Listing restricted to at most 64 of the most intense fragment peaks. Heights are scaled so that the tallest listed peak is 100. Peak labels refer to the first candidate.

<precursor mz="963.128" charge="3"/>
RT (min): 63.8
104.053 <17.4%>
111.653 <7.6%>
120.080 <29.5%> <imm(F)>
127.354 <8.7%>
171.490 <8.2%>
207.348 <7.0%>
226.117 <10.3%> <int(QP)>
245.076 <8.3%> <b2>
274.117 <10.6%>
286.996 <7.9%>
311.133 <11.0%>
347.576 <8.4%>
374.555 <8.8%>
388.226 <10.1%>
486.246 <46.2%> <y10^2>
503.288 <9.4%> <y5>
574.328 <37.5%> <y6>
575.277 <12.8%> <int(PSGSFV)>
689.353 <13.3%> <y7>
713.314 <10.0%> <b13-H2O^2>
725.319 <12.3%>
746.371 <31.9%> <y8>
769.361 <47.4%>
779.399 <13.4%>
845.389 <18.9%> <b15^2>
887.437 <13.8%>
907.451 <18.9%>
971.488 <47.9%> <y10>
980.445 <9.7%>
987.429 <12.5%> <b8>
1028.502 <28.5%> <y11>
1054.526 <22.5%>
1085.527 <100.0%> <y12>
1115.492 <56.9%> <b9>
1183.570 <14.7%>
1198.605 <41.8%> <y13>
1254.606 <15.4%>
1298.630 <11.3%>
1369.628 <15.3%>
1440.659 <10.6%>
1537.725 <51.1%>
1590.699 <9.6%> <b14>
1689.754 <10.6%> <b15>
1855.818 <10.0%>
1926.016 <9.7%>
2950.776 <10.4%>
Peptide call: DEDTIYHLQPSGSFVIGGPQGDAGLTGR (0.90)
Molecular formula: C125H191N35O44; Explained intensity: 58%; Backbone bonds with an ion: 12 of 27; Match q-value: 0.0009; Protein: S-adenosylmethionine synthase (LOC116303935, A0A6P8IT12); Position in protein: 250-277; Measured neutral mass: 2886.362 Da; Stretches of unproven order: D1-E2, D3-L8, P10-F14, P19-Q20, G24-R28

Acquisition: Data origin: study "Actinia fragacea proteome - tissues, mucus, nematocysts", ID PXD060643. Derived from Actinia fragacea. For digestion, trypsin was used. The instrument in this experiment was Q Exactive HF.